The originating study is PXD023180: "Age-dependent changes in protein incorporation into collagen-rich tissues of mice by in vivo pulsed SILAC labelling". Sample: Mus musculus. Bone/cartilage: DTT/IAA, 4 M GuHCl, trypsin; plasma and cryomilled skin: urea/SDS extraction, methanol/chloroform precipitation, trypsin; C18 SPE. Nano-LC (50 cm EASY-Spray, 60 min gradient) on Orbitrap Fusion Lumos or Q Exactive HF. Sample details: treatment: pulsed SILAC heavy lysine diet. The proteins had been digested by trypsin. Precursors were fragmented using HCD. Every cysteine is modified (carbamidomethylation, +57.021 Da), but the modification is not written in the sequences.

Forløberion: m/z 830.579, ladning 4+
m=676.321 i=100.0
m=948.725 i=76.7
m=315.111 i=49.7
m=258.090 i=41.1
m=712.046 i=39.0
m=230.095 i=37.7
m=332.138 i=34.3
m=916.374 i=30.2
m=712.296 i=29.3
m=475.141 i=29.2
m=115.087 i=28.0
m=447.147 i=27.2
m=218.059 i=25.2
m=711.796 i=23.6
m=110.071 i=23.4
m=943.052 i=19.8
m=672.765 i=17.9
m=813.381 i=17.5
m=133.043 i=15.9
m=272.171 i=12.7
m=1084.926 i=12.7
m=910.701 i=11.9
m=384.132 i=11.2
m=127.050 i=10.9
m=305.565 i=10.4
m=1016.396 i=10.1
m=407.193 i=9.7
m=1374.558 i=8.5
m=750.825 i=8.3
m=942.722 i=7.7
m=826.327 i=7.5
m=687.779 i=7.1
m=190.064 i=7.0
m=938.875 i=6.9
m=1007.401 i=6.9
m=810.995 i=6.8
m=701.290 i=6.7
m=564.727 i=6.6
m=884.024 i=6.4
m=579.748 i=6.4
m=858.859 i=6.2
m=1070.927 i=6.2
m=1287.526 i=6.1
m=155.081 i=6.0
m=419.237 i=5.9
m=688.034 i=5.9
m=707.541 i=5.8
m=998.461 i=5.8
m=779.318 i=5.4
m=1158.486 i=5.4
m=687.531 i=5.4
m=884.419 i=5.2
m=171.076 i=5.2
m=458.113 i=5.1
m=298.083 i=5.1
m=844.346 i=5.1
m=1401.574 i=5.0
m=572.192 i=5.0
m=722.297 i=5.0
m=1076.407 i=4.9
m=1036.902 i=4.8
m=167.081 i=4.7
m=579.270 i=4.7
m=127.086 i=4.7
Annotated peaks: 272.171 -> y2; 419.237 -> y3; 579.270 -> y4; 676.321 -> y5; 813.381 -> y6; 407.193 -> y6++; 884.419 -> y7; 998.461 -> y8; 1158.486 -> y9; 579.748 -> y9++; 1287.526 -> y10; 1401.574 -> y11; 701.290 -> y11++; 750.825 -> y12++; 858.859 -> y14++; 938.875 -> y15++; 1007.401 -> y16++; 810.995 -> y21+++; 1374.558 -> y24++; 218.059 -> b2; 315.111 -> b3; 475.141 -> b4; 572.192 -> b5; 1070.927 -> y18-NH3++; 133.043 -> a1; 190.064 -> a2; 447.147 -> a4; 826.327 -> parent-NH3++++; 127.086 -> internal GP-CO; 155.081 -> internal GP; 230.095 -> internal PC-CO; 258.090 -> internal PC; 110.071 -> immonium H
Best hit: CGPCPPGYTGN[Deamidated]GSHCTDVNECNAHPCFPR
Match probability: 80%
Lower-ranked matches: none close